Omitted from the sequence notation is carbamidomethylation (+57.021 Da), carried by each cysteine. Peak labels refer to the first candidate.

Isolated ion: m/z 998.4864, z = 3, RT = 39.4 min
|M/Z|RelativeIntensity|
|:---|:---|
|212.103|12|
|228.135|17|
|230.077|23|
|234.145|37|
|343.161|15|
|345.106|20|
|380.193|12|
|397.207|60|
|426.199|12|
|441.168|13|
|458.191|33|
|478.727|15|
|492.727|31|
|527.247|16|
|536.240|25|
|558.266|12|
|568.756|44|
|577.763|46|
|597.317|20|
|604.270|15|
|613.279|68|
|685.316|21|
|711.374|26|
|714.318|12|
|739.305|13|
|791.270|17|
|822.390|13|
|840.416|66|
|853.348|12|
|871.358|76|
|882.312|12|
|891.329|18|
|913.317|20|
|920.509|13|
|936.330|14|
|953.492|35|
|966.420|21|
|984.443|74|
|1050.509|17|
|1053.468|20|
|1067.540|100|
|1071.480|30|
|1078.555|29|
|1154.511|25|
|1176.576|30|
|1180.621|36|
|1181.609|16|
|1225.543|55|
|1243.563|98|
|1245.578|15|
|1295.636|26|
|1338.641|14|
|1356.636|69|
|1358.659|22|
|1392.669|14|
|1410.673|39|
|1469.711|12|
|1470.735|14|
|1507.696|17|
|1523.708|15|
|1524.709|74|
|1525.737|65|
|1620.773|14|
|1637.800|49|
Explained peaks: 1067.540 (y9), 1243.563 (b11), 871.358 (b7), 984.443 (b8), 1524.709 (y13), 1356.636 (b12), 613.279 (b11-H2O^2), 840.416 (y7), 397.207 (y3), 1225.543 (b11-H2O), 1637.800 (y14), 577.763 (b10-H2O^2), 1410.673 (y12), 234.145 (y2), 1180.621 (y10), 953.492 (y8), 458.191 (int. DDNI), 492.727 (b8^2), 1176.576 (y21^2), 1071.480 (b9), 1295.636 (y11), 711.374 (y6), 536.240 (b9^2), 1154.511 (b10-H2O), 230.077 (int. DN), 966.420 (b8-H2O), 597.317 (y5), 345.106 (int. DDN), 1053.468 (b9-H2O), 1050.509 (y9-NH3), 228.135 (int. NI), 1507.696 (y13-NH3), 343.161 (int. DNI), 1620.773 (y14-NH3), 1338.641 (b12-H2O), 1392.669 (y12-H2O), 739.305 (b6-H2O), 822.390 (y7-H2O), 1469.711 (b13), 853.348 (b7-H2O), 380.193 (b3)
Candidate peptides:
* EIHFDDNISTAIINDDINIENSIYSK 0.99
Mods: none; Molecular formula: C130H201N33O48; Calculated mass: 2992.4302 Da; Precursor error: +2.4 ppm; Cleavages seen: 18 of 25; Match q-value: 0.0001; Observed mass: 2992.437 Da; Residues the ladder does not order: E1-H3, F4-D5, D6-N7, T10-A11, S22-I23, S25-K26

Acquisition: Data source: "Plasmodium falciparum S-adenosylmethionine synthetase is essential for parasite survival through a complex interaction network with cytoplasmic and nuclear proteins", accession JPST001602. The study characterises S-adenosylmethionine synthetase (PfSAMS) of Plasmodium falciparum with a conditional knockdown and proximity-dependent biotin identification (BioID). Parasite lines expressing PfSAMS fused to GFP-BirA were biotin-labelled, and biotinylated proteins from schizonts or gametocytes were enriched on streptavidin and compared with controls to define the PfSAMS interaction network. Sample conditions: organism: Plasmodium falciparum; strain: NF54; extract: streptavidin pull-down of biotinylated proteins; method: nanoLC-MS/MS Orbitrap Exploris 480 DDA positive mode. The digestion used trypsin. Dissociation method: HCD.